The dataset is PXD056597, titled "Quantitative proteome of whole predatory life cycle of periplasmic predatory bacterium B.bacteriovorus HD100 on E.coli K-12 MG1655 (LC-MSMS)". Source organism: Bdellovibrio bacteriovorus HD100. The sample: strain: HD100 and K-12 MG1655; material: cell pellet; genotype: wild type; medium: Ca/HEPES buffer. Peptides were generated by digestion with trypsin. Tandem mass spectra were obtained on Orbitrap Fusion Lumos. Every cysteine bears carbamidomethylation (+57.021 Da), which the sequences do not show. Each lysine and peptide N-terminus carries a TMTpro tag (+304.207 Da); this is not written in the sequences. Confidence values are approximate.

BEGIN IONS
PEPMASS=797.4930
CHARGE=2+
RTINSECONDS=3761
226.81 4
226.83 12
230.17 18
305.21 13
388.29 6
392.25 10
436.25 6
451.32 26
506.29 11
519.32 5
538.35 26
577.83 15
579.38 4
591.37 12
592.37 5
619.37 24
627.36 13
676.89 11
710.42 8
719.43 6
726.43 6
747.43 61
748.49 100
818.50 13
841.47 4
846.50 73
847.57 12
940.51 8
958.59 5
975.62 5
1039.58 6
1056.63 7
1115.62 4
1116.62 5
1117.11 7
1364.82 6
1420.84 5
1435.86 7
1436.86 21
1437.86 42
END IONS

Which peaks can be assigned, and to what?
- 451.32: y1
- 538.35: y2
- 748.49: y4
- 975.62: y6
- 392.25: b1
- 506.29: b3
- 619.37: b4
- 747.43: b5
- 846.50: b6
- 1056.63: b8
- 958.59: y6-NH3
- 591.37: a4
- 719.43: a5
- 818.50: a6
- 305.21: cleaved tag

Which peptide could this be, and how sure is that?
1) SGGIQVPISK, 0.99

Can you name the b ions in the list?
b1, b3, b4, b5, b6 and b8.

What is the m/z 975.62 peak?
That's y6 at m/z 975.62, in other words the last 6 residues (QVPISK), charge 1+.